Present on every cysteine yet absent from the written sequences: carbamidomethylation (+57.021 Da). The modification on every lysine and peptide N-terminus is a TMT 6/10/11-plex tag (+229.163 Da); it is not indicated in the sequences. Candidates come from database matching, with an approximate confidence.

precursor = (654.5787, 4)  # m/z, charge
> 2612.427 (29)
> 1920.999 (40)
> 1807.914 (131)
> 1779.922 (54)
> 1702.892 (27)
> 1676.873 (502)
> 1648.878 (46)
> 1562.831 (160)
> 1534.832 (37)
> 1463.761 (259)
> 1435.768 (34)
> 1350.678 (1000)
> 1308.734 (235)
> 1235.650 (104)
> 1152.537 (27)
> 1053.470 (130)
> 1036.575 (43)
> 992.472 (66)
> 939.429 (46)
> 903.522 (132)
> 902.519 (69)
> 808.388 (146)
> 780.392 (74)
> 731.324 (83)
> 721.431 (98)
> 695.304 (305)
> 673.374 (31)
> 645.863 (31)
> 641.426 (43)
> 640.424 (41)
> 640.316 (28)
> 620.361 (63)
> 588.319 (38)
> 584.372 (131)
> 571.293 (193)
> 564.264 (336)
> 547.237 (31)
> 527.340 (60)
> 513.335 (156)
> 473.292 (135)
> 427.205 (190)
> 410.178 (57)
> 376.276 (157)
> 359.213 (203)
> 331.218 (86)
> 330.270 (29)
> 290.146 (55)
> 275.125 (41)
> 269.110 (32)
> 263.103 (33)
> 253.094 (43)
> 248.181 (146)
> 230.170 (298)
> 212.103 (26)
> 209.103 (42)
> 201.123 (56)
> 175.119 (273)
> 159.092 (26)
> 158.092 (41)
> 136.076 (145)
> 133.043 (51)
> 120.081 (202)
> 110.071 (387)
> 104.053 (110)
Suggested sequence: EPDCFKDIVNMLMHHDR 0.99
Mods: only the fixed ones | Molecular formula: C107[13C]8H181N29[15N]2O32S3 | Mass error: -0.1 ppm | Matched intensity: 76% | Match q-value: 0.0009 | From protein: Glycogen phosphorylase, brain form (PYGB, P11216) | Location: 755-771 | Order taken from the database: P2-D3, F5-K6
Peak annotations:
b7 1350.68
b10 1676.87
imm. H 110.07
y4 564.26
y5 695.30
intact tag 230.17
y1 175.12
b8 1463.76
b1 359.21
imm. F 120.08
b3 571.29
y3 427.21
b9 1562.83
y6 808.39
int KD 473.29
b11 1807.91
y8 1053.47
imm. M 104.05
b6 1235.65
a1 331.22
b4 731.32
int DCFK 780.39
int PDCFKD 992.47
int FKD 620.36
y3-17 410.18
y2 290.15
a11 1779.92
imm. C(cam) 133.04
y7 939.43
a10 1648.88
int HD 253.09
y1-17 158.09
int HH 275.13
b12 1921.00
a9 1534.83
a8 1435.77
y4-17 547.24
y9 1152.54

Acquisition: Sample source (organism): Homo sapiens. Conditions of this sample: material: esophageal biopsy; multiplexed: Barrett's esophagus, paired adjacent normal and non-Barrett's control biopsies. The proteins were cleaved with trypsin. Spectrometer: Q Exactive HF-X. The peak lists were processed by MaxQuant, which moves fragments of known charge to their 1+ m/z.